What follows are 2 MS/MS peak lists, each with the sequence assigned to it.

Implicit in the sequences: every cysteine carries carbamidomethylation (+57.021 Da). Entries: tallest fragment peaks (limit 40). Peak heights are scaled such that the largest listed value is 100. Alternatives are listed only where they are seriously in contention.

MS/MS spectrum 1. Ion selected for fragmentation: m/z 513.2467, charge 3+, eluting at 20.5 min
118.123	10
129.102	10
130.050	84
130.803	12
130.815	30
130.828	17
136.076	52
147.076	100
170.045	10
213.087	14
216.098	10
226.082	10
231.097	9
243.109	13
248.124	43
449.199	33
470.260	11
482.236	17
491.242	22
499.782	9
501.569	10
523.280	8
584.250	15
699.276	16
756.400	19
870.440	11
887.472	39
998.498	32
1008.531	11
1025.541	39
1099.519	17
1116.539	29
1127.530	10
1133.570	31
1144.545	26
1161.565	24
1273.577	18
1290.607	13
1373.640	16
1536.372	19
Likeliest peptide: NRKDIENQYETQ
Posterior probability: 99%
Modifications: none
Species: Homo sapiens
Measured neutral mass: 1536.718 Da
Matched peaks: 130.05: y1-NH3; 136.08: imm Y; 147.08: y1; 231.10: y2-NH3; 243.11: internal NQ; 248.12: y2; 491.24: b8-NH3++; 756.40: b6; 870.44: b7; 998.50: b8; 1133.57: a9; 1144.55: b9-NH3; 1161.57: b9; 1273.58: b10-NH3; 1290.61: b10; 1373.64: b11-H2O

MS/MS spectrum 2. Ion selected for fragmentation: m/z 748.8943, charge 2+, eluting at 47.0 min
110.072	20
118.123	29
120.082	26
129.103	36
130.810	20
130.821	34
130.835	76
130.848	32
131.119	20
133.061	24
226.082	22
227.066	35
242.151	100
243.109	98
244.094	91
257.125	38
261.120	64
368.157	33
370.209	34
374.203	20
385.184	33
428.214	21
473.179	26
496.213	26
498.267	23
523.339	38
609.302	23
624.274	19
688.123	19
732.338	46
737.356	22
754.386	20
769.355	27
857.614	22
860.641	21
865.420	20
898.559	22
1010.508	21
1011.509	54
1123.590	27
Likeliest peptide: LQQQQQQQLLQN
Posterior probability: 99%
Modifications: none
Species: Homo sapiens
Measured neutral mass: 1495.774 Da
Matched peaks: 133.06: y1; 242.15: b2; 243.11: y2-H2O; 244.09: y2-NH3; 261.12: y2; 370.21: b3; 374.20: y3; 385.18: internal QQQ; 498.27: b4; 609.30: b5-NH3; 737.36: b6-NH3; 754.39: b6; 865.42: b7-NH3; 1010.51: b8; 1123.59: b9

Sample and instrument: Derived from Homo sapiens. Measurement was carried out with no protease digestion. The spectra were recorded on Q Exactive HF.